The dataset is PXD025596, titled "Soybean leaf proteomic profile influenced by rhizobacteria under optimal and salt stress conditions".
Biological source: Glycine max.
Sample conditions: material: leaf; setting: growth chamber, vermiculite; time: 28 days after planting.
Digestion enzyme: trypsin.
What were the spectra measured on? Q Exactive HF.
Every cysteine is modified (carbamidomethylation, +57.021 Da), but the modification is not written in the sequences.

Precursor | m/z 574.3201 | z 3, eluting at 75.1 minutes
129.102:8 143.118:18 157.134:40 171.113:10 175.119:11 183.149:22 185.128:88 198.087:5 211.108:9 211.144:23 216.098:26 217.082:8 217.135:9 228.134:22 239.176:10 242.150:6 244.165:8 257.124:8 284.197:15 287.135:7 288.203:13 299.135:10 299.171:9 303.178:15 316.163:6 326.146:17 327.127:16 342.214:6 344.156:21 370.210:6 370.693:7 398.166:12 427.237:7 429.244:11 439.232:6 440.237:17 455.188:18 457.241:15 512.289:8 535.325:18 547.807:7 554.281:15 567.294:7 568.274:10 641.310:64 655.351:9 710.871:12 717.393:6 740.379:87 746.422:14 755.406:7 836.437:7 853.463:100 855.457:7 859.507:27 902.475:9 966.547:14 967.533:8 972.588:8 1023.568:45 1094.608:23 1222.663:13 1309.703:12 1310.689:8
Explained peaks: 175.12 y1; 303.18 y3; 440.24 y4; 554.28 y5; 641.31 y6; 740.38 y7; 370.69 y7²⁺; 853.46 y8; 427.24 y8²⁺; 966.55 y9; 1023.57 y10; 512.29 y10²⁺; 1094.61 y11; 547.81 y11²⁺; 1222.66 y13; 1309.70 y14; 655.35 y14²⁺; 185.13 b2; 284.20 b3; 755.41 b9; 836.44 y8-NH3; 710.87 y15-NH3²⁺; 157.13 a2; 143.12 AV-CO internal; 171.11 AV internal; 198.09 QS-H2O internal; 216.10 QS internal; 228.13 VQ internal; 242.15 AGI internal; 257.12 GAAG internal; 287.14 SGAA internal; 299.17 AVQ internal; 344.16 QSGA internal
First choice: IAVQSGAAGIIVSNHGAR [99%]
Modifications: none
Calculated monoisotopic mass: 1719.9380 Da
Precursor mass error: +0.3 ppm
Explained intensity: 68%
Protein match: (S)-2-hydroxy-acid oxidase (LOC100777153, B0M1B1)
Observed mass: 1719.938 Da